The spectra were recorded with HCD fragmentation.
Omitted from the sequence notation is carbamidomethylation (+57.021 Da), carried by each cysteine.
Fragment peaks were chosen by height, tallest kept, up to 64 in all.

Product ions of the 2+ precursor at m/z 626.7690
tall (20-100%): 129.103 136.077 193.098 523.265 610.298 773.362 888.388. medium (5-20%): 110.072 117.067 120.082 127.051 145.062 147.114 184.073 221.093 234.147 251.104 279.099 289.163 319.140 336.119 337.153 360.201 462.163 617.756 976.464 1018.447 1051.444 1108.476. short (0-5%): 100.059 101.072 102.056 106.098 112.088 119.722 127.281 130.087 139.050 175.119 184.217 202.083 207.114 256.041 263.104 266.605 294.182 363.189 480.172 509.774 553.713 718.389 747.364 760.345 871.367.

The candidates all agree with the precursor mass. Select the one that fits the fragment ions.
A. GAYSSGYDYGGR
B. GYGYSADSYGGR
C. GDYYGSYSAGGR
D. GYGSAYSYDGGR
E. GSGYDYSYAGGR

It's E: GSGYDYSYAGGR. Match counts for b and y ions: 2 for A, 3 for B, 5 for C, 4 for D and 12 for E.

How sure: 0.99
Marked peaks: 136.077 [immonium Y], 888.388 [y8], 610.298 [y6], 773.362 [y7], 193.098 [int(GY-CO)], 523.265 [y5], 289.163 [y3], 360.201 [y4], 1108.476 [y10], 184.073 [b3-H2O], 251.104 [int(YS)], 336.119 [int(GYD)], 279.099 [int(YD)], 145.062 [b2], 117.067 [a2], 462.163 [b5-H2O], 1051.444 [y9], 221.093 [int(GY)], 127.051 [b2-H2O], 175.119 [y1], 202.083 [b3], 480.172 [b5], 871.367 [y8-NH3], 112.088 [immonium R-NH3]